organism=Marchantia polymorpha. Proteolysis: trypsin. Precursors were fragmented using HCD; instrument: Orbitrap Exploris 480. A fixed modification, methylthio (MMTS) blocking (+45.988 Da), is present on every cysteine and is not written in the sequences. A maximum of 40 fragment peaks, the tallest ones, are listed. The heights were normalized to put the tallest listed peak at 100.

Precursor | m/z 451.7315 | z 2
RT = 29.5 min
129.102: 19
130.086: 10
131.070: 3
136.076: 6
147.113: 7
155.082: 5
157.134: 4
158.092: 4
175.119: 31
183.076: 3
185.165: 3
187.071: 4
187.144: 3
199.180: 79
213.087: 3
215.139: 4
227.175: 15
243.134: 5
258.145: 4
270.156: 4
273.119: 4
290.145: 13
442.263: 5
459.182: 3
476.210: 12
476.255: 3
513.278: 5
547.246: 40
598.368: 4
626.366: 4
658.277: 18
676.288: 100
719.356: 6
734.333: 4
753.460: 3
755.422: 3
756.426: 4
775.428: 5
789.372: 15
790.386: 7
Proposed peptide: LIEAGEDR
Conf.: very high, 99%
Mods: none; Calculated monoisotopic mass: 901.4505 Da; Explained intensity: 73%
Interpreted peaks: {"y_1-NH3": 158.092, "y_1": 175.119, "int(GE)": 187.071, "a_2": 199.180, "int(IE-CO)": 215.139, "b_2": 227.175, "int(IE)": 243.134, "y_2-NH3": 273.119, "y_2": 290.145, "y_4-NH3": 459.182, "y_4": 476.210, "y_5": 547.246, "y_6-H2O": 658.277, "y_6": 676.288, "y_7": 789.372}